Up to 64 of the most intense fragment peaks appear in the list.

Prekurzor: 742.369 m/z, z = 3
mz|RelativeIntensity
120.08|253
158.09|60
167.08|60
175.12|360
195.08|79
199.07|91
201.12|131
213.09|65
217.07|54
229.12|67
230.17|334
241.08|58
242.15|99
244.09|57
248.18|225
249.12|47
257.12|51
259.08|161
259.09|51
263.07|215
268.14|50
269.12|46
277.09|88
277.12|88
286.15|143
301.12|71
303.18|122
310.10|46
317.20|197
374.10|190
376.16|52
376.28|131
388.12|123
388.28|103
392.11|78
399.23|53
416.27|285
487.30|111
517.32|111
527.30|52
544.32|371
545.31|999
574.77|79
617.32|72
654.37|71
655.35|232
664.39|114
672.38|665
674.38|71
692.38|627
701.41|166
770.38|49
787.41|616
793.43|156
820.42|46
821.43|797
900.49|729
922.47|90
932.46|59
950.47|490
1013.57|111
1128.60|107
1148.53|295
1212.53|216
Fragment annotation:
* 545.31 = b3
* 821.43 = b5
* 900.49 = y8
* 672.38 = y6
* 692.38 = b4
* 787.41 = y7
* 950.47 = b6
* 544.32 = y5
* 175.12 = y1
* 230.17 = tag ion
* 1148.53 = b8-CH4SO
* 416.27 = b2
* 120.08 = imm. F
* 655.35 = y6-NH3
* 1212.53 = b8
* 263.07 = int M[Oxidation]D
* 317.20 = b1
* 374.10 = int EM[Oxidation]D-H2O
* 259.08 = int EM[Oxidation]-H2O
* 793.43 = a5
* 286.15 = y2-NH3
* 201.12 = int VE-CO
* 303.18 = y2
* 664.39 = a4
* 1013.57 = y9
* 487.30 = y4
* 517.32 = a3
* 1128.60 = y10
* 388.28 = a2
* 242.15 = int LQ
* 922.47 = a6
* 277.12 = int EF
* 277.09 = int EM[Oxidation]
* 392.11 = int EM[Oxidation]D
* 301.12 = int DQG
* 674.38 = b4-H2O
* 229.12 = int VE
* 158.09 = y1-NH3
* 932.46 = b6-H2O
* 241.08 = int EE-H2O
* 244.09 = int DQ
* 399.23 = y3-NH3
* 376.16 = int M[Oxidation]DI
* 257.12 = int QGA
* 259.09 = int EE
* 770.38 = y7-NH3
* 249.12 = int EF-CO
Hits:
  [TMT6plex]-SVEFEEM[Oxidation]DILDQGALQR: 99%
Mods: a TMT 6/10/11-plex tag on the N-terminus and oxidation on M7
Cleavages seen: 15 of 16
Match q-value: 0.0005
Protein: UDP-glucose 4-epimerase (GALE, Q14376)
Residues: 59-75
Taxon: Homo sapiens

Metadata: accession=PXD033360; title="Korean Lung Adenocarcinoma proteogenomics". The sample material stems from Homo sapiens. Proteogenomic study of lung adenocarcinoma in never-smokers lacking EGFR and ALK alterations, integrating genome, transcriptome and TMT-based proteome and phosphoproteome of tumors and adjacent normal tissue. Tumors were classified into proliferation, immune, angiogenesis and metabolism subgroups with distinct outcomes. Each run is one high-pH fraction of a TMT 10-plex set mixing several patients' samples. Experimental condition: material: lung tissue; clinical group: never-smoker lung adenocarcinoma without EGFR or ALK alteration; extract: tryptic peptides, high-pH reversed-phase fraction, global proteome; fraction: 12. Peptides were generated by digestion with trypsin. Setup: Q Exactive, HCD.